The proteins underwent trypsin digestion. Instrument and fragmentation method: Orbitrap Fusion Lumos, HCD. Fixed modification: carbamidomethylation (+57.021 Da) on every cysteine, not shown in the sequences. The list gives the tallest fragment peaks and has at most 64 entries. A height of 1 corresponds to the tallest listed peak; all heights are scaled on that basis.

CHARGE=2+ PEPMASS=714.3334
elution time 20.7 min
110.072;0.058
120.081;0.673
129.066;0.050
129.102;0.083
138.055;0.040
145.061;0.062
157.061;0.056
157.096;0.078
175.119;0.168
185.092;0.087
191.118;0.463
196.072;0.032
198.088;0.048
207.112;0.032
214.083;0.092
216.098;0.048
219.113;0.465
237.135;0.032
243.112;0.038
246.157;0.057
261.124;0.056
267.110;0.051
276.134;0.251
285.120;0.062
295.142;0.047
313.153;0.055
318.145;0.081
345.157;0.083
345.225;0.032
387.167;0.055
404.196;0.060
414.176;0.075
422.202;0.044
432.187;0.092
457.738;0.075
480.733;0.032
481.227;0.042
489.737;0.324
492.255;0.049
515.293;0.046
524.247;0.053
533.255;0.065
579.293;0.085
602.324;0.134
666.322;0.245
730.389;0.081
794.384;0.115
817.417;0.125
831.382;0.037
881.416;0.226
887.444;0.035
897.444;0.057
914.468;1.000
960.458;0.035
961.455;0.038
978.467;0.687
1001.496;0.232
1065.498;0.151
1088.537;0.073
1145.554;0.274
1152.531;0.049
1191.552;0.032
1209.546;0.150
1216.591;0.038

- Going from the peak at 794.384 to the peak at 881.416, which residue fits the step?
  The observed gap, 87.032, agrees with the residue mass of serine (S), 87.032.

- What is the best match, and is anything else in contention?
  FAGSSPSQSSM(ox)VAR
ID confidence: almost certain, 99%

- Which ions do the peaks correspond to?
  914.468 = y9-CH4SO+, 978.467 = y9+, 120.081 = Imm-F, 219.113 = b2+, 191.118 = a2+, 489.737 = y9++, 1145.554 = y12-CH4SO+, 276.134 = b3+, 666.322 = y6+, 1001.496 = y10-CH4SO+, 881.416 = y8+, 175.119 = y1+, 1065.498 = y10+, 1209.546 = y12+, 602.324 = y6-CH4SO+, 817.417 = y8-CH4SO+, 794.384 = y7+, 432.187 = b5-H2O+, 185.092 = int(SP), 579.293 = y5+, 345.157 = b4-H2O+, 318.145 = int(M(ox)VA), 730.389 = y7-CH4SO+, 157.096 = int(SP-CO), 457.738 = y9-CH4SO++, 1088.537 = y11-CH4SO+, 533.255 = y10++, 145.061 = int(GS), 246.157 = y2+, 313.153 = int(PSQ), 524.247 = y10-H2O++, 129.066 = int(AG), 492.255 = y4+, 1152.531 = y11+, 216.098 = int(SQ), 198.088 = int(SQ-H2O), 295.142 = int(PSQ-H2O), 515.293 = y5-CH4SO+, 481.227 = y9-NH3++, 961.455 = y9-H2O+ isotope, 1216.591 = y13-CH4SO+, 960.458 = y9-H2O+, 345.225 = y3+, 480.733 = y9-H2O++, 1191.552 = y12-H2O+

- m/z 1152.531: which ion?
  m/z 1152.531, ion y11+, the last 11 residues (SSPSQSSMVAR), charge 1+.

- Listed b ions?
  b2 and b3.